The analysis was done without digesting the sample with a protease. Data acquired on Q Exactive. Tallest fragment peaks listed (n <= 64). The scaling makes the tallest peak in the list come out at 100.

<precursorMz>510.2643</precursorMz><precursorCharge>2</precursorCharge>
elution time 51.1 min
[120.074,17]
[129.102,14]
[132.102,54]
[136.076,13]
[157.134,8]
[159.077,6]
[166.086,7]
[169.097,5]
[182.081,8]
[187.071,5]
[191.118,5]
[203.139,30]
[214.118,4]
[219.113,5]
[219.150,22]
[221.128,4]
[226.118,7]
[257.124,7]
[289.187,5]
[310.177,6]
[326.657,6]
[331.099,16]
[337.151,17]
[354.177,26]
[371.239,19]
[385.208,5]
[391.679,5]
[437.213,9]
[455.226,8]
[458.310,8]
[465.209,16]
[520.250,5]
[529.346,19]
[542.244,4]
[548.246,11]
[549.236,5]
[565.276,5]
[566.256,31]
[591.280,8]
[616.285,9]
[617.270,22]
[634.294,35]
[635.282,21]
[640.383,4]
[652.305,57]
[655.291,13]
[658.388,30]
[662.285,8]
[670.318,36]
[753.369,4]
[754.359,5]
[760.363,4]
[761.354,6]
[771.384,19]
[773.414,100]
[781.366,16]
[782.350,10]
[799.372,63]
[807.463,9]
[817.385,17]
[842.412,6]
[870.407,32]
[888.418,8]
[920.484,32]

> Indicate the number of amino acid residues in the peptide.
Length: 9 residues.

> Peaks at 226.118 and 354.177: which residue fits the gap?
Spacing 128.059 -> glutamine (Q), residue mass 128.059.

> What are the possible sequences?
QPQQTSFAL, probability 0.99

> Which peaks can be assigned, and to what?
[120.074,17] [?]
[129.102,14] [?]
[132.102,54] [y1]
[136.076,13] [?]
[157.134,8] [?]
[159.077,6] [?]
[166.086,7] [?]
[169.097,5] [?]
[182.081,8] [?]
[187.071,5] [?]
[191.118,5] [?]
[203.139,30] [y2]
[214.118,4] [?]
[219.113,5] [?]
[219.150,22] [?]
[221.128,4] [?]
[226.118,7] [b2]
[257.124,7] [?]
[289.187,5] [?]
[310.177,6] [?]
[326.657,6] [?]
[331.099,16] [?]
[337.151,17] [b3-NH3]
[354.177,26] [b3]
[371.239,19] [?]
[385.208,5] [?]
[391.679,5] [?]
[437.213,9] [?]
[455.226,8] [internal-PQQT]
[458.310,8] [?]
[465.209,16] [b4-NH3]
[520.250,5] [?]
[529.346,19] [?]
[542.244,4] [?]
[548.246,11] [?]
[549.236,5] [?]
[565.276,5] [b5-H2O]
[566.256,31] [b5-NH3]
[591.280,8] [?]
[616.285,9] [?]
[617.270,22] [?]
[634.294,35] [?]
[635.282,21] [?]
[640.383,4] [?]
[652.305,57] [b6-H2O]
[655.291,13] [?]
[658.388,30] [?]
[662.285,8] [?]
[670.318,36] [b6]
[753.369,4] [?]
[754.359,5] [?]
[760.363,4] [?]
[761.354,6] [?]
[771.384,19] [?]
[773.414,100] [?]
[781.366,16] [?]
[782.350,10] [?]
[799.372,63] [b7-H2O]
[807.463,9] [?]
[817.385,17] [b7]
[842.412,6] [?]
[870.407,32] [b8-H2O]
[888.418,8] [b8]
[920.484,32] [?]

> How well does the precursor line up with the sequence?
theoretical_mz=510.2615; error=+5.6 ppm.

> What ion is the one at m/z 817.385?
m/z: 817.385 | Ion: b7 | Description: the first 7 residues (QPQQTSF), charge 1+

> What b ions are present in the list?
b2, b3, b6, b7 and b8.